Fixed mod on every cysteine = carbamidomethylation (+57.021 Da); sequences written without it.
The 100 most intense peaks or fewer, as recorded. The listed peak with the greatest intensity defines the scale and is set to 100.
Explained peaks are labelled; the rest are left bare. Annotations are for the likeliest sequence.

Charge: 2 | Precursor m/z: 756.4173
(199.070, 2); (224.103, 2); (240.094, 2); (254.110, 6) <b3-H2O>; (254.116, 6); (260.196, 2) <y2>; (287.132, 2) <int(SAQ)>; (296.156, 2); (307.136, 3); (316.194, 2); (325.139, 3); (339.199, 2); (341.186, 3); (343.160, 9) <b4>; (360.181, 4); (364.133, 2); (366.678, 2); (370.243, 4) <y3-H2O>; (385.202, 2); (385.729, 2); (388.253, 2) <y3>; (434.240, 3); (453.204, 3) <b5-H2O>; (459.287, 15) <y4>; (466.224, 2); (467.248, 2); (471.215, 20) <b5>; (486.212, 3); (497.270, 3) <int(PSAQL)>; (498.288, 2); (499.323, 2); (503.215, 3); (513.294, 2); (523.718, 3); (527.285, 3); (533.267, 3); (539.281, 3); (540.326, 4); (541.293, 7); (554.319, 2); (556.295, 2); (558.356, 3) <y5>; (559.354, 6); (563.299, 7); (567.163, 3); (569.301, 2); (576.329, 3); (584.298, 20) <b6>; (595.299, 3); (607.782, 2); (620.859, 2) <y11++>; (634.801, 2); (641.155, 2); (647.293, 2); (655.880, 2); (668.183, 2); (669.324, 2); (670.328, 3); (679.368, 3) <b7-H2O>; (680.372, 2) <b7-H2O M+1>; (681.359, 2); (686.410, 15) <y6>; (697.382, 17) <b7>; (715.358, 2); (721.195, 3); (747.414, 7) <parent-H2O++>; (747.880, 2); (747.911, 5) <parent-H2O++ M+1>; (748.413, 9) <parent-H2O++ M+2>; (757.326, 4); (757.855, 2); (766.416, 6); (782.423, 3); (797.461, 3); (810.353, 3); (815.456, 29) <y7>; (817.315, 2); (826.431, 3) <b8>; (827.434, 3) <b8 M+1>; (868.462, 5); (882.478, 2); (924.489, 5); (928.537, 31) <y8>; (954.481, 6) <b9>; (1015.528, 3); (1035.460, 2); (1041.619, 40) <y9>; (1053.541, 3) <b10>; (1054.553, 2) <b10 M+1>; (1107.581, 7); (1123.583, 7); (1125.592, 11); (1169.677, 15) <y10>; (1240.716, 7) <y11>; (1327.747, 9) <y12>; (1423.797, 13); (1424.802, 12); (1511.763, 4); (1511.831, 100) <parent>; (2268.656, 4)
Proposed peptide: SPSAQLLEQVAQLK
Conf.: almost certain
Other contenders: -
Molecular formula: C66H114N18O22 | Bonds covered: 11 of 13 | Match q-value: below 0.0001 | Protein match: Dynactin subunit 1 (DCTN1, A0A3Q1LJA4) | Position in protein: 1216-1229 | Taxon: Bos taurus | Precursor neutral mass: 1510.820 Da | Residues whose order the peaks leave open: S1-P2, L13-K14

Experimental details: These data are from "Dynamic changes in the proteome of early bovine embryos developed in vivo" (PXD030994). The sample comes from Bos taurus. Sample details: strain: Holstein (donor dams); material: pooled embryos; setting: developed in vivo; time: blastocyst. Proteins were subjected to digestion with trypsin. MS instrument: timsTOF Pro.